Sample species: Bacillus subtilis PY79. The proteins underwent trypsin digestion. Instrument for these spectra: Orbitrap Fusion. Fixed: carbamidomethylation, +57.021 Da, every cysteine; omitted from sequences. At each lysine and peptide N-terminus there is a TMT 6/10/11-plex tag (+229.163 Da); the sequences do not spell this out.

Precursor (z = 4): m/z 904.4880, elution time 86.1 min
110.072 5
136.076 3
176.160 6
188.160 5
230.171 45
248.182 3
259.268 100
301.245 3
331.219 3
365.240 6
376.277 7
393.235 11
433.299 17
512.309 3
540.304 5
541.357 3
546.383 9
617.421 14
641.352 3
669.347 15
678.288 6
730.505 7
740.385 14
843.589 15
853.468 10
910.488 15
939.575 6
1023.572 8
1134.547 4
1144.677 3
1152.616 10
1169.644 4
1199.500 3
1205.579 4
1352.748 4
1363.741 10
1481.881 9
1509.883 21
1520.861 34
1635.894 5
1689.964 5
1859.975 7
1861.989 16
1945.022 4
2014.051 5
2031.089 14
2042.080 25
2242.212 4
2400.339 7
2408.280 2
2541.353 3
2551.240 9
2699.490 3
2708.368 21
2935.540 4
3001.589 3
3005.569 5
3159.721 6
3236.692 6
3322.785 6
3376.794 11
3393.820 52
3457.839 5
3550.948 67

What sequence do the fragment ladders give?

From precursor m/z 904.4880 and charge 4+, the neutral mass comes to 3613.923 Da.

y series read C-terminus first; origin at water plus a proton (19.018):
y1 376.277: +357.259 = K(+229.16)
y2 433.299: +57.022 = G
y3 546.383: +113.084 = L/I
y4 617.421: +71.038 = A
y5 730.505: +113.084 = L/I
y6 843.589: +113.084 = L/I
y ion 1144.677: +301.088 = possibly D + W
y ion 1520.861: +376.184 = residues left unassigned
y ion 1635.894: +115.033 = D
y ion 1861.989: +226.095 = possibly E + P
Delta mass, final y ion to intact peptide (MH+): 1752.94 = residues left unassigned

Reading the b ions from the N-terminus, with a proton (1.007) as the start:
b1 393.235: +392.228 = Y with the terminal +229.16
b2 540.304: +147.069 = F
b3 669.347: +129.043 = E
b4 740.385: +71.038 = A
b5 853.468: +113.083 = L/I
b6 910.488: +57.020 = G
b7 1023.572: +113.084 = L/I
b8 1152.616: +129.044 = E
b9 1509.883: +357.267 = K(+229.16)

Joining the ladders at b 1509.883 and y 1861.989: 244.07 = possibly D + E

These steps get as far as YFEALGLEK(244.07 Da)(226.095 Da)D(376.184 Da)(301.088 Da)LLALGK, leaving the gaps open. Any L could be I.

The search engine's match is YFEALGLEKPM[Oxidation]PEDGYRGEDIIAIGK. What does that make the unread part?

PM[Oxidation] accounts for the 244.07 gap (calc. 244.088).
PE accounts for the 226.095 gap (calc. 226.095).
GYR accounts for the 376.184 gap (calc. 376.186).
GED accounts for the 301.088 gap (calc. 301.091).
Its calculated mass is 3613.931 Da, and the precursor gives 3613.923.

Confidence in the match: very high
Peak identities:
| m/z | ion |
|---|---|
| 136.076 | Y immonium |
| 230.171 | intact tag |
| 365.240 | a1 |
| 376.277 | y1 |
| 393.235 | b1 |
| 433.299 | y2 |
| 512.309 | a2 |
| 540.304 | b2 |
| 546.383 | y3 |
| 617.421 | y4 |
| 641.352 | a3 |
| 669.347 | b3 |
| 730.505 | y5 |
| 740.385 | b4 |
| 843.589 | y6 |
| 853.468 | b5 |
| 910.488 | b6 |
| 1023.572 | b7 |
| 1144.677 | y9 |
| 1152.616 | b8 |
| 1481.881 | a9 |
| 1509.883 | b9 |
| 1520.861 | y12 |
| 1635.894 | y13 |
| 1689.964 | b11-CH4SO |
| 1861.989 | y15 |
| 1945.022 | y16-CH4SO |
| 2031.089 | b14-CH4SO |
| 2042.080 | y17-CH4SO |
| 2708.368 | b20-CH4SO |
| 3005.569 | b23-CH4SO |